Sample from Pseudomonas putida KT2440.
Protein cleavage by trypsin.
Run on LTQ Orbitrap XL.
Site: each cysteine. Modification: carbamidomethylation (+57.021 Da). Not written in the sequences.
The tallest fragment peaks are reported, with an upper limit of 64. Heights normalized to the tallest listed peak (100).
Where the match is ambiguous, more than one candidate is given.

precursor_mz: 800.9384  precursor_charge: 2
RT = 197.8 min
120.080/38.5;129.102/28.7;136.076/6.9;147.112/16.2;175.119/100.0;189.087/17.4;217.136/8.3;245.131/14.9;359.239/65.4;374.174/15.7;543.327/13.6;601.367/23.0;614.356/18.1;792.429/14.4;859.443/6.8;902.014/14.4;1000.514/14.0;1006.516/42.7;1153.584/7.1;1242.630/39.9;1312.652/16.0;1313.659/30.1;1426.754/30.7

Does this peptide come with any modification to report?
The answer is no.

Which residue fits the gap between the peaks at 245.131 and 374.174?
The step is 129.043; glutamate (E) has residue mass 129.043 and matches it.

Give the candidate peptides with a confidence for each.
  LMEVIREELEAIR (confident, 99%)

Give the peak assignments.
* 175.119 = y1
* 359.239 = y3
* 1242.630 = b10
* 1426.754 = b12
* 1313.659 = b11
* 601.367 = y5
* 614.356 = y10^2+
* 374.174 = b3
* 245.131 = b2
* 792.429 = parent-NH3^2+
* 1000.514 = b8
* 217.136 = a2
* 859.443 = y7

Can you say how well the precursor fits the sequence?
m/z calculated: 800.9400. Resulting error: -2.0 ppm.

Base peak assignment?
The peak at m/z 175.119 is assigned to y1, which represents the last residue (R), charge 1+.

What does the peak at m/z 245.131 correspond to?
It is b2 at m/z 245.131: the first 2 residues (LM), charge 1+.